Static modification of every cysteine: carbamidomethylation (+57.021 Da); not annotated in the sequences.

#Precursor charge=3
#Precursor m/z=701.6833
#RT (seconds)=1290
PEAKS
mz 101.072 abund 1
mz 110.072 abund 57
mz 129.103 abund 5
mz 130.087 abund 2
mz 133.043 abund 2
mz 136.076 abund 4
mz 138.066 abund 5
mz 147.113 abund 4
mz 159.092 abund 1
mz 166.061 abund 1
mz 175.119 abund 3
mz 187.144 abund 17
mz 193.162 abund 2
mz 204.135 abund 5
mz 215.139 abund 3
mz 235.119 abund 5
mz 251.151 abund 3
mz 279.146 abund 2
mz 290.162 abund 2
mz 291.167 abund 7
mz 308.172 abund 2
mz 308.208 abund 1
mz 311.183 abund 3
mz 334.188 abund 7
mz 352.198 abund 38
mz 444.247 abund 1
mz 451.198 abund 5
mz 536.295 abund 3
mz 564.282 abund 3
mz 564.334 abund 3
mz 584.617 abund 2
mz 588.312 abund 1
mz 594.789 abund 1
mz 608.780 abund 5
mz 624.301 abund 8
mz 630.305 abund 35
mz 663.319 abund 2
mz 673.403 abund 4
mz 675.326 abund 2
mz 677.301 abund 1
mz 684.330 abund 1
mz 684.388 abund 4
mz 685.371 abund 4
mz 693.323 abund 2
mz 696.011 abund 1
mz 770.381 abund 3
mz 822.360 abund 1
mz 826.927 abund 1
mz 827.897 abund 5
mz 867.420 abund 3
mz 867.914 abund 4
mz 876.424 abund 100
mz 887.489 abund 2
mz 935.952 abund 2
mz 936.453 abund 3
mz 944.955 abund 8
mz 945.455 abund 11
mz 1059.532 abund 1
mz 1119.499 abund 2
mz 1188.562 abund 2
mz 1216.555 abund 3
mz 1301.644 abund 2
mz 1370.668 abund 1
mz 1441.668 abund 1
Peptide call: TLHPGRPQPPAEEELCSGK
Probability correct: 99%
PTMs: only the fixed ones
Molecular formula: C89H143N27O30S
Calculated mass: 2102.0215 Da
Share of listed intensity explained: 86%
Cleavages seen: 13 of 18
Organism: Homo sapiens
Precursor neutral mass: 2102.028 Da
Order not shown by the fragments: T1-L2, G5-R6, P7-Q8, P10-E12
Peak labels:
- y1, 147.113
- y2, 204.135
- y3, 291.167
- y4, 451.198
- y5, 564.282
- y6, 693.323
- y7, 822.360
- y10, 1119.499
- y11, 1216.555
- y11 2+, 608.780
- y13, 1441.668
- y15 2+, 827.897
- y16 2+, 876.424
- y16 3+, 584.617
- y17 2+, 944.955
- y17 3+, 630.305
- b2, 215.139
- b3, 352.198
- b8, 887.489
- b8 2+, 444.247
- b14 2+, 770.381
- b15 2+, 826.927
- y1-H2O, 129.103
- y1-NH3, 130.087
- y16-H2O 2+, 867.420
- y16-NH3 2+, 867.914
- y17-H2O 2+, 935.952
- b3-H2O, 334.188
- a2, 187.144
- p-NH3 3+, 696.011
- internal HP, 235.119
- internal LH, 251.151
- internal PGR, 311.183
- internal PGRPQ, 536.295
- Imm-Q, 101.072
- Imm-H, 110.072
- Imm-C(cam), 133.043
- y17-H2O 2+ isotope, 936.453
- y17 2+ isotope, 945.455

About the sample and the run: The sample analysed here came from Homo sapiens. Recorded for this sample: material: blood plasma. Fragmentation technique: HCD.